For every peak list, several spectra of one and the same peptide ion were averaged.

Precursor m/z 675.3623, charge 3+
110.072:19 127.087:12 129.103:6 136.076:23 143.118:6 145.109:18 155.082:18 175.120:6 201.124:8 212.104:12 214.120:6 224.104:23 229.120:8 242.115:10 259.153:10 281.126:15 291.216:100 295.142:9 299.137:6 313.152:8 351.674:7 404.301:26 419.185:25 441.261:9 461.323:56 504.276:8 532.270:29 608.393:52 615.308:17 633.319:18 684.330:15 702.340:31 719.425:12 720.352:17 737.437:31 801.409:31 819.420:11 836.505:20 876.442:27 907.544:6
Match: (+144.10)-NC(+57.02)ITSVGPGSAVEFGLK(+144.10) [firm, 99%]
Intensity explained: 84% | Stretches of unproven order: P8-S10
Interpreted peaks:
110.072 19 ?
127.087 12 GP-CO internal
129.103 6 ?
136.076 23 ?
143.118 6 ?
145.109 18 tag ion
155.082 18 GP internal
175.120 6 ?
201.124 8 VE-CO internal
212.104 12 GPG internal
214.120 6 ?
224.104 23 PGS-H2O internal
229.120 8 VE internal
242.115 10 PGS internal
259.153 10 b1+
281.126 15 ?
291.216 100 y1+
295.142 9 ?
299.137 6 GPGS internal
313.152 8 PGSA internal
351.674 7 ?
404.301 26 y2+
419.185 25 b2+
441.261 9 ?
461.323 56 y3+
504.276 8 a3+
532.270 29 b3+
608.393 52 y4+
615.308 17 b4-H2O+
633.319 18 b4+
684.330 15 ?
702.340 31 b5-H2O+
719.425 12 y5-H2O+
720.352 17 b5+
737.437 31 y5+
801.409 31 b6-H2O+
819.420 11 b6+
836.505 20 y6+
876.442 27 b7+
907.544 6 y7+

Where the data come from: Organism of origin: Plasmodium falciparum. Fragmentation | HCD.